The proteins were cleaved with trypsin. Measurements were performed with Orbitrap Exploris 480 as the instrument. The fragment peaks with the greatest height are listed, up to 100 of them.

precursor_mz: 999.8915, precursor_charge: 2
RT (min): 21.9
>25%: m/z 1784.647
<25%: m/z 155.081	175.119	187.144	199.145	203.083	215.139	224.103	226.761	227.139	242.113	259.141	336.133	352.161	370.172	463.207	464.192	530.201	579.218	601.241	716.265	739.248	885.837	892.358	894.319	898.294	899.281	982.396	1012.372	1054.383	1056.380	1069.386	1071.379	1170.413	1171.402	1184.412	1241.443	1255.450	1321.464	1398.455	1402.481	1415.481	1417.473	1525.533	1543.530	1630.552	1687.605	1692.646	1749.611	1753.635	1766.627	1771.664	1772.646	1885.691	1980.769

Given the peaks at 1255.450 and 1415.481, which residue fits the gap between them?
The difference is 160.031, which corresponds to cysteine (C) with carbamidomethylation, residue mass 160.031.

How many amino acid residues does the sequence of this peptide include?
The peptide has 17 residues.

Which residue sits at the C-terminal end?
Arginine, i.e. R.

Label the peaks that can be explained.
* 175.119 = y(1)
* 464.192 = y(3)
* 579.218 = y(4)
* 739.248 = y(5)
* 899.281 = y(6)
* 1012.372 = y(7)
* 1069.386 = y(8)
* 1184.412 = y(9)
* 1255.450 = y(10)
* 1415.481 = y(11)
* 1543.530 = y(12)
* 1687.605 = y(14)
* 1784.647 = y(15)
* 1885.691 = y(16)
* 215.139 = b(2)
* 1398.455 = y(11)-NH3
* 1525.533 = y(12)-H2O
* 1766.627 = y(15)-H2O
* 187.144 = a(2)
* 155.081 = int(PG)
* 224.103 = int(PGS-H2O)
* 242.113 = int(PGS)
* 370.172 = int(PGSQ)
* 530.201 = int(PGSQC[Carbamidomethyl])
* 601.241 = int(PGSQC[Carbamidomethyl]A)

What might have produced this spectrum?
  LTPGSQC[Carbamidomethyl]ADGLC[Carbamidomethyl]C[Carbamidomethyl]DQ[Deamidated]C[Carbamidomethyl]R - 0.98